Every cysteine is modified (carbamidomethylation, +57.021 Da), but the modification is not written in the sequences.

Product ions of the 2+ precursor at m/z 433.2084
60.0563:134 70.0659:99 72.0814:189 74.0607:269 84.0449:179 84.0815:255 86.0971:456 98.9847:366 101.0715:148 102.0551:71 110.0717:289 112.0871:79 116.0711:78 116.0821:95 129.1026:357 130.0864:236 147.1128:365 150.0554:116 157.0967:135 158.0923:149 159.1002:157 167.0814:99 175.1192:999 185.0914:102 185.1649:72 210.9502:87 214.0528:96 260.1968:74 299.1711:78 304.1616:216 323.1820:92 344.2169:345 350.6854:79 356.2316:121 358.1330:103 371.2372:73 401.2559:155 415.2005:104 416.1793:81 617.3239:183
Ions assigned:
mz,ion
147.1128,y1 +K
260.1968,y2 +I
617.3239,y5 +DNQ
129.1026,y1-H2O
130.0864,y1-NH3
185.0914,b2-CH4SO
74.0607,a1
358.1330,internal DNQ
84.0449,Q-NH3 immonium
84.0815,K-NH3 immonium
86.0971,L/I immonium
101.0715,Q immonium
Peptide candidates:
1) TM(+15.99)DNQIK (prob. 0.95)
Modified residues: oxidation on M2 | Elemental formula: C34H60N10O14S | Calculated monoisotopic mass: 864.4011 Da | Mass error: +1.3 ppm | Intensity explained: 37% | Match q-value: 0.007 | Organism: Caenorhabditis elegans | Measured neutral mass: 864.402 Da

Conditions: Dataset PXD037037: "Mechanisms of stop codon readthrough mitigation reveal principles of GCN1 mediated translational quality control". Species in the dataset: Caenorhabditis elegans and Homo sapiens. Protease used: trypsin. Acquired on Q Exactive HF with HCD.